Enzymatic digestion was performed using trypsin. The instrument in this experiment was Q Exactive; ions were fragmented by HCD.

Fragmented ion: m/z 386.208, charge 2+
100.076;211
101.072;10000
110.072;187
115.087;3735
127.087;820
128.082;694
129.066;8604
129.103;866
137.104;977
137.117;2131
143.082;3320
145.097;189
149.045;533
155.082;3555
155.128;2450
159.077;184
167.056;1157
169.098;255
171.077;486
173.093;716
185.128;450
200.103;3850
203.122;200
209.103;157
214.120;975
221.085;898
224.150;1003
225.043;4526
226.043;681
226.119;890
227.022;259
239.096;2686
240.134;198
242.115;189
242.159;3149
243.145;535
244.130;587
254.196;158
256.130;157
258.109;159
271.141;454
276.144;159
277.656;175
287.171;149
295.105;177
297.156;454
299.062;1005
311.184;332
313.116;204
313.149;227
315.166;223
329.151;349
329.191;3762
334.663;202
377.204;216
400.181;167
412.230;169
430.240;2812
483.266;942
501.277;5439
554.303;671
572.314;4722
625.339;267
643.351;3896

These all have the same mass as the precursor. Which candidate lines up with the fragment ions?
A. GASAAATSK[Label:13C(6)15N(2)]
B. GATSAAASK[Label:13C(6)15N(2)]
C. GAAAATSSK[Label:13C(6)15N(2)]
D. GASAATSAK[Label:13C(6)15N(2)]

Candidate C. Matched b and y ions stand at 5 for A, 4 for B, 10 for C and 4 for D.

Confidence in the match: confident
Annotated peaks:
- a2, 101.072
- int. AA-CO, 115.087
- b2, 129.066
- y1-H2O, 137.117
- int. AA, 143.082
- int. AT-CO, 145.097
- int. AT-H2O, 155.082
- y1, 155.128
- int. AT, 173.093
- b3, 200.103
- int. AAA, 214.120
- y2-H2O, 224.150
- int. AAT-H2O, 226.119
- y2, 242.159
- a4, 243.145
- int. AAT, 244.130
- b4, 271.141
- y6-H2O++, 277.656
- y3-H2O, 311.184
- int. AAAT, 315.166
- y3, 329.191
- prec-H2O++, 377.204
- y4-H2O, 412.230
- y4, 430.240
- y5-H2O, 483.266
- y5, 501.277
- y6-H2O, 554.303
- y6, 572.314
- y7-H2O, 625.339
- y7, 643.351